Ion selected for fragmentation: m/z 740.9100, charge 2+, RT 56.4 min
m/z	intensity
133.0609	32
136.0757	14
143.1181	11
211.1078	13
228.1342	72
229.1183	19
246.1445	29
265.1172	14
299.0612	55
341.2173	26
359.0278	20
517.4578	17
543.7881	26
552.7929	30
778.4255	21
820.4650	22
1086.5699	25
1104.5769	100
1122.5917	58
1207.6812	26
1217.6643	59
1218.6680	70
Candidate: VQLLHTQNTSLIN
P(correct): 99%
Modifications: none | Chemical formula: C64H109N19O21 | Calculated mass: 1479.8045 Da | Mass error: +0.6 ppm | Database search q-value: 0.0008
Peak assignments:
mz,ion
133.0609,y1
211.1078,b2-17
228.1342,b2
229.1183,y2-17
246.1445,y2
341.2173,b3
552.7929,b10-18^2
820.4650,b7
1104.5769,b10-18
1122.5917,b10
1217.6643,b11-18
1218.6680,b11-18+i

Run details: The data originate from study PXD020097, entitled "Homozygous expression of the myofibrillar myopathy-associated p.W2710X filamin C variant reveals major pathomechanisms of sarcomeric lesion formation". The sample is from Mus musculus. Recorded for this sample: material: soleus muscle fiber sarcoplasm, laser-microdissected; extract: tryptic digest. Peptides were produced with trypsin as the protease. The measurements were made on Q Exactive.